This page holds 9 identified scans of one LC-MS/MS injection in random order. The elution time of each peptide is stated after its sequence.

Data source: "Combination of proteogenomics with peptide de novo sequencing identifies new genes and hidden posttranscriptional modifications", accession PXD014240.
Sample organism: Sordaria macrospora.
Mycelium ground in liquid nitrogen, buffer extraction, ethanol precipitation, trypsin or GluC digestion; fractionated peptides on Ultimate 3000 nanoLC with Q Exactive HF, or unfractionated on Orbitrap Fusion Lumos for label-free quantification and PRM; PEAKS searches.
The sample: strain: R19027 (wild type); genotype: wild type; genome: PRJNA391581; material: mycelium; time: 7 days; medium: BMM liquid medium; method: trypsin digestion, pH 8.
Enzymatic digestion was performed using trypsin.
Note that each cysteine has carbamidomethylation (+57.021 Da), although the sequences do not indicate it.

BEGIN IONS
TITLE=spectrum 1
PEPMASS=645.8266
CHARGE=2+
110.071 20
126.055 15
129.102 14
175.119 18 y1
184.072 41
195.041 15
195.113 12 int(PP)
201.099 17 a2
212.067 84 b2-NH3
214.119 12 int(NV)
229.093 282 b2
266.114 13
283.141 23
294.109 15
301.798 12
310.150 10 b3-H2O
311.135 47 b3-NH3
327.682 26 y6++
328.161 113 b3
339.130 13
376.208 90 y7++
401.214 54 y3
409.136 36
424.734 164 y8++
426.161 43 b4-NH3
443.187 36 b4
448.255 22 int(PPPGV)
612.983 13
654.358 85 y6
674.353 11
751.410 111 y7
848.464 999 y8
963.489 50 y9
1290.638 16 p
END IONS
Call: NNVDPPPGVPER, probability 99%
Retention time: 26.0 min

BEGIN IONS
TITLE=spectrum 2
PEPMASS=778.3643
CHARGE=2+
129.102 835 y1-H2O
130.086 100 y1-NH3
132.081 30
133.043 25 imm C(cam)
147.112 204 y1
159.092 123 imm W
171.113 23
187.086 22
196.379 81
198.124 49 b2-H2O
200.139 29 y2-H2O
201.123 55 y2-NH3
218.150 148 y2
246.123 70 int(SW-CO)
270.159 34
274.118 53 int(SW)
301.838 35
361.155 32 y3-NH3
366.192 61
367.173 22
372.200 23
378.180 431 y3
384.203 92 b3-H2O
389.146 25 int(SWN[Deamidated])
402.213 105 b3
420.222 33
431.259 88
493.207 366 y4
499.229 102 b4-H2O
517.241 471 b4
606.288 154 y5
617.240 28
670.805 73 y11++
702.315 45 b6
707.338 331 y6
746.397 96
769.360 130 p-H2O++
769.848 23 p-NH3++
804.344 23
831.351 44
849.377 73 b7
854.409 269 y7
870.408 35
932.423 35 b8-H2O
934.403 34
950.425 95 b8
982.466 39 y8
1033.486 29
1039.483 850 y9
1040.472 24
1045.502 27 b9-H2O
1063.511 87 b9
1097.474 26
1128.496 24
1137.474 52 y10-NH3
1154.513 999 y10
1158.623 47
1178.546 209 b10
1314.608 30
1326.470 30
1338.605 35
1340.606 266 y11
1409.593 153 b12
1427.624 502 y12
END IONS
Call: KSWN[Deamidated]GQFTIDCAK, probability 99%
Retention time: 37.2 min

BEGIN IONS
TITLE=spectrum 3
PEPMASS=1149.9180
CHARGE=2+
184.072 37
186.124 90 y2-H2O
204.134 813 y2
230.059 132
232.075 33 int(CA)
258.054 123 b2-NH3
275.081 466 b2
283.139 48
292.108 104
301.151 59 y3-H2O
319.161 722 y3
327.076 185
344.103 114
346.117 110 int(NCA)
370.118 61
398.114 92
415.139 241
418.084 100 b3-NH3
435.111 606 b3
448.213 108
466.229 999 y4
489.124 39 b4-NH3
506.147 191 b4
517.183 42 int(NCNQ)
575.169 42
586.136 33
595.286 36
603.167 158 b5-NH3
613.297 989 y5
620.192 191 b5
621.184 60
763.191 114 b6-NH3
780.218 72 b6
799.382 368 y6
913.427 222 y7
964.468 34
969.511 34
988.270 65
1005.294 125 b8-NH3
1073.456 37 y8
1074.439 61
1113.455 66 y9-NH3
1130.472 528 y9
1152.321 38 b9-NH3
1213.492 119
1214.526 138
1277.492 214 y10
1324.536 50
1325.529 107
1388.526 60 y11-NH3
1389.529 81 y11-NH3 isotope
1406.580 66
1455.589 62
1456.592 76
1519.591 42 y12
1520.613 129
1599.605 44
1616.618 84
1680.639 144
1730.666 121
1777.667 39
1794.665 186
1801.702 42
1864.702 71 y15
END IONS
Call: CNCANCNQM[Oxidation]GCNWFFN[Deamidated]GK, probability 99%
Retention time: 51.0 min

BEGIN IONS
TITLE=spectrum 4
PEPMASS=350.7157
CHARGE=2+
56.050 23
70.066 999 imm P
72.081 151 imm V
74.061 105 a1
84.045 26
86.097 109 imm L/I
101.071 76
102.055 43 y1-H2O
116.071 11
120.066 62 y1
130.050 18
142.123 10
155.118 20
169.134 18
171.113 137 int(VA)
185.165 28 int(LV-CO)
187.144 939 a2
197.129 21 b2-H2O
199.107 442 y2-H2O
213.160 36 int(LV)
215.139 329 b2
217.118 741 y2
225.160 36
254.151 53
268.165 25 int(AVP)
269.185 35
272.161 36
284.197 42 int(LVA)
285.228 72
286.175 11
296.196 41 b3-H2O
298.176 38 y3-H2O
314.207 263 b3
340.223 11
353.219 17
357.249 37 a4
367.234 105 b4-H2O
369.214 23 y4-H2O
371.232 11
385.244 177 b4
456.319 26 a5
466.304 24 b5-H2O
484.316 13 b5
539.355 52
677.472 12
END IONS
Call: TLVAVPT, probability 98%
Retention time: 48.1 min

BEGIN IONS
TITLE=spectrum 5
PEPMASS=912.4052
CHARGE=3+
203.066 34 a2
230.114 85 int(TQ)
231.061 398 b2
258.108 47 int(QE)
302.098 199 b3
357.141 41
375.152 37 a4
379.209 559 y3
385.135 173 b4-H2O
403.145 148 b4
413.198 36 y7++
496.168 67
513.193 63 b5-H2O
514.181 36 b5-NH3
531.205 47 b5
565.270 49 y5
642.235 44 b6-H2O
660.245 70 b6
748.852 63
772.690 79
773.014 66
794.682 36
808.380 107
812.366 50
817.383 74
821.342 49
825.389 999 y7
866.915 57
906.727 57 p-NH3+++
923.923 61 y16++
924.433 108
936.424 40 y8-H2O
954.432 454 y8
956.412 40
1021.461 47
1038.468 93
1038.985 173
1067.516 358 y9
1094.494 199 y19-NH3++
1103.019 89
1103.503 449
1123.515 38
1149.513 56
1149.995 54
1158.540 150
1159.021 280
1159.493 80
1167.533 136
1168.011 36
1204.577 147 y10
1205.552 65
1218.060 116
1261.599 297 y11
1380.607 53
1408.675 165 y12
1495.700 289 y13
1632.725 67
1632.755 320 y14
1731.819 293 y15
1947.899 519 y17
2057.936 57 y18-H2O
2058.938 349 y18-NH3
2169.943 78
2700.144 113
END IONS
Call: N[Deamidated]DATQEQTDVHSFGHLEPYADGFR, probability 98%
Retention time: 55.9 min

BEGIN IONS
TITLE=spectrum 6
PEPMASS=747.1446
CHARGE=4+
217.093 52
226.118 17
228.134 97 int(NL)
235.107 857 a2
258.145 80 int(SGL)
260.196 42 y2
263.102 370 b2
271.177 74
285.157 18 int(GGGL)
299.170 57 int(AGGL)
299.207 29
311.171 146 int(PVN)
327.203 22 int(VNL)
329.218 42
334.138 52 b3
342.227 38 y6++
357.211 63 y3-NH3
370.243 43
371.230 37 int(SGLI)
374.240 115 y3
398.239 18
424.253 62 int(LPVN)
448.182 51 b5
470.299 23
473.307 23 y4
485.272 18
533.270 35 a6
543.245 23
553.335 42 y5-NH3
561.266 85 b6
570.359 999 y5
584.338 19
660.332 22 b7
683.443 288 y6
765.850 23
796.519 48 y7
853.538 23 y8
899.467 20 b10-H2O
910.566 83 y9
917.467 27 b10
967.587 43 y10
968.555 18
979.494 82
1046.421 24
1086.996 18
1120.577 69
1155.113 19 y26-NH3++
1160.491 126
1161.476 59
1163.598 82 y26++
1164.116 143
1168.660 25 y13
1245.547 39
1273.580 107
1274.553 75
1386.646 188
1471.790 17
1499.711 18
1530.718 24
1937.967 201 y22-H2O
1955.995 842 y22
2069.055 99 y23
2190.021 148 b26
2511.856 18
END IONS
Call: DFAGGLVSGLIPGHGHGSGTGGSGGGLLPVNLK, probability 99%
Retention time: 78.5 min

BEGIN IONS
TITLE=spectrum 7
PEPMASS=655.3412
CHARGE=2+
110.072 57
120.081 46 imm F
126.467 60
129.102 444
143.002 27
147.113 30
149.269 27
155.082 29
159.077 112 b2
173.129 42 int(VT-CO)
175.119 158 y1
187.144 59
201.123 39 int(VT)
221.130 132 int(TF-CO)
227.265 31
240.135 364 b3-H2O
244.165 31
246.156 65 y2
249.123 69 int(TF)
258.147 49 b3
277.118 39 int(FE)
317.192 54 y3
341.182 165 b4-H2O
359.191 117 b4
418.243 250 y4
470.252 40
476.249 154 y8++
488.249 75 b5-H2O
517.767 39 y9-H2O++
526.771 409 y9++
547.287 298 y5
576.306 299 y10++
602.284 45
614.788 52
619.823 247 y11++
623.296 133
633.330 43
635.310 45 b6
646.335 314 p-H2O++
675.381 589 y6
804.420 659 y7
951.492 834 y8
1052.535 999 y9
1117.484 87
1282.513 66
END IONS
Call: ASVTFEKETAAR, probability 99%
Retention time: 12.1 min

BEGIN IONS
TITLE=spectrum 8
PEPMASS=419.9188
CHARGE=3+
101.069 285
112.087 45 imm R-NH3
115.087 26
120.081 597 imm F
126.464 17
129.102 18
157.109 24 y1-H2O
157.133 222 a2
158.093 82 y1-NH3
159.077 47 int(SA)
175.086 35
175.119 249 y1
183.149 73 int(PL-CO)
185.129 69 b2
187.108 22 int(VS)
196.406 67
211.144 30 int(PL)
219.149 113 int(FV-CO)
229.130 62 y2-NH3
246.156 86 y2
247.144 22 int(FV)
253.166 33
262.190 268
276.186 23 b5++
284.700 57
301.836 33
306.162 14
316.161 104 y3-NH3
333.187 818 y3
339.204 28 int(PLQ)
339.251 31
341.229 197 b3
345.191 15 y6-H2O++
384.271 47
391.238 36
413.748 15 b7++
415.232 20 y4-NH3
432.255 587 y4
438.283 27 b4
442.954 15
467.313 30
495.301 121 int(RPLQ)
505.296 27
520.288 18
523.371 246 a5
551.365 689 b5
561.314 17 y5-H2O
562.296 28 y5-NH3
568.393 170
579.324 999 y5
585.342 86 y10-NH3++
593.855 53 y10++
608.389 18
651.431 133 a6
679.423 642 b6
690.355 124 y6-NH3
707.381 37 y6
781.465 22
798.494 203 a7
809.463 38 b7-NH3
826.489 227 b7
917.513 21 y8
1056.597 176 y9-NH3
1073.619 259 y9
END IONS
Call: ALRPLQFVSAR, probability 99%
Retention time: 40.4 min

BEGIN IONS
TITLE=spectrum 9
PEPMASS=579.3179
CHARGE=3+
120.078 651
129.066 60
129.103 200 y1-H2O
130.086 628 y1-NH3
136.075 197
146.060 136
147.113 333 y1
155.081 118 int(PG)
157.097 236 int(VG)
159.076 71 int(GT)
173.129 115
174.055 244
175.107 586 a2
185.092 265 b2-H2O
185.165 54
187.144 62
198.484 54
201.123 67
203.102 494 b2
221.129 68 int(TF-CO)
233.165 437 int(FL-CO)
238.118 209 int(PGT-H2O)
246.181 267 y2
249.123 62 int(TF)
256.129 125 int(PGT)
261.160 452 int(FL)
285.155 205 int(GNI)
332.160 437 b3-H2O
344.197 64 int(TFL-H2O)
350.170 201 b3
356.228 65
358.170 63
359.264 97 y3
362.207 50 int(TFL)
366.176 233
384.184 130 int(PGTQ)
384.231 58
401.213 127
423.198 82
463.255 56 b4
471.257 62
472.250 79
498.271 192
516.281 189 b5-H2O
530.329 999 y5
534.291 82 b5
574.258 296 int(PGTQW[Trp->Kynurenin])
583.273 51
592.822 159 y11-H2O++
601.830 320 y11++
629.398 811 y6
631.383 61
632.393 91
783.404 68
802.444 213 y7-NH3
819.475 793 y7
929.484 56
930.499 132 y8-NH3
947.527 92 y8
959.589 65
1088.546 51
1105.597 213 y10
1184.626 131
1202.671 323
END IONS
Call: TTFLAPGTQW[Trp->Kynurenin]VGNIVK, probability 90%
Retention time: 72.5 min